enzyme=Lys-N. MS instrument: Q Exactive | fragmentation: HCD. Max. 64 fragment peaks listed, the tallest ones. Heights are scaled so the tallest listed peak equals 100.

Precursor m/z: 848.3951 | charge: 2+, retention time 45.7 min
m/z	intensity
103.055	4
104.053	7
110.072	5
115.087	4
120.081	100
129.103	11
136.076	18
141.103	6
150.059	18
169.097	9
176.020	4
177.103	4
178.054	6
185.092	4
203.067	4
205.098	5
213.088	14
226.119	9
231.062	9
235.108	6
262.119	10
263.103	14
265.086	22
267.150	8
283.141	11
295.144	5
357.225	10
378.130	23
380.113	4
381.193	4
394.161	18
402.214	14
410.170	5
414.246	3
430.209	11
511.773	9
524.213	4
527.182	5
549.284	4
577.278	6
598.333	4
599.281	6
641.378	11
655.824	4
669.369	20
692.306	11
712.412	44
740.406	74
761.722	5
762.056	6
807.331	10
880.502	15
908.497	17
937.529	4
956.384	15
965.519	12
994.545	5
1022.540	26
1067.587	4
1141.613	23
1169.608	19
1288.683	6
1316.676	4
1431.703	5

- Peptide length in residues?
  Length: 17 residues.

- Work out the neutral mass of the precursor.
  The calculation (m/z − 1.00728) × 2 returns 1694.776 Da.

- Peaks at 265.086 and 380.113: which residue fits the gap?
  The residue mass of aspartate (D) is 115.027, which matches the gap of 115.027.

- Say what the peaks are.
  150.059  y1
265.086  y2
380.113  y3
527.182  y4
956.384  y9
357.225  b3
414.246  b4
598.333  b6
669.369  b7
740.406  b8
908.497  b10
965.519  b11
1022.540  b12
511.773  b12 2+
1169.608  b13
1316.676  b14
1431.703  b15
641.378  a7
712.412  a8
880.502  a10
937.529  a11
994.545  a12
1141.613  a13
1288.683  a14
141.103  AP-CO internal
169.097  AP internal
177.103  GF-CO internal
185.092  PS internal
203.067  DD-CO internal
205.098  GF internal
226.119  PAG internal
231.062  DD internal
235.108  FD-CO internal
262.119  GGF internal
263.103  FD internal
267.150  FF-CO internal
283.141  PAGG internal
295.144  FF internal
378.130  FDD internal
410.170  FFD internal
430.209  PAGGF internal
577.278  PAGGFF internal
104.053  imm. M
120.081  imm. F

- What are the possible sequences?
  VTRGPSAAPAGGFFDDM
Conf.: very high

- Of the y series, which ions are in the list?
  y1, y2, y3, y4 and y9.

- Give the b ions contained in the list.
  b3, b4, b6, b7, b8, b10, b11, b12, b13, b14 and b15.

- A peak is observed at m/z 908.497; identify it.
  The annotation at m/z 908.497 is b10, which stands for the first 10 residues (VTRGPSAAPA), charge 1+.

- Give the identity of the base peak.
  It is imm. F at m/z 120.081: the immonium ion of phenylalanine.